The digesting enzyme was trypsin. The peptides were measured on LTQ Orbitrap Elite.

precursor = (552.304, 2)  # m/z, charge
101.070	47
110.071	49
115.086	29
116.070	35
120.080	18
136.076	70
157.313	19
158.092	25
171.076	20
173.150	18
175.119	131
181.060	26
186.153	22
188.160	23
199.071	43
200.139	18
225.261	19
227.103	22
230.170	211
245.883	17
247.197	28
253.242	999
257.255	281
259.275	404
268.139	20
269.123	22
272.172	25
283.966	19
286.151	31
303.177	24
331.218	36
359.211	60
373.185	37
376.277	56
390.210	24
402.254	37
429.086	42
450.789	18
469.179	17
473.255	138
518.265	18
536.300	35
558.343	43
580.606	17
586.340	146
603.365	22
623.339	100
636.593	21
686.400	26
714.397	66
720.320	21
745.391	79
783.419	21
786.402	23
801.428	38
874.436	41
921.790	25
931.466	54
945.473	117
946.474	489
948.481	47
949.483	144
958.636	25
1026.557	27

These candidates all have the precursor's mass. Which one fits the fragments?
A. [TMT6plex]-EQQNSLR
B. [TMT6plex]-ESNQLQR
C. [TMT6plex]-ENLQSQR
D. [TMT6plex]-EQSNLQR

Option C. Matched b and y ions stand at 3 for A, 5 for B, 10 for C and 5 for D.

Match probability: 0.98
Ions assigned:
- 101.070: Imm-Q
- 158.092: y1-NH3
- 175.119: y1
- 230.170: tag ion
- 286.151: y2-NH3
- 303.177: y2
- 331.218: a1
- 359.211: b1
- 373.185: y3-NH3
- 390.210: y3
- 473.255: b2
- 518.265: y4
- 558.343: a3
- 586.340: b3
- 686.400: a4
- 714.397: b4
- 745.391: y6
- 783.419: b5-H2O
- 801.428: b5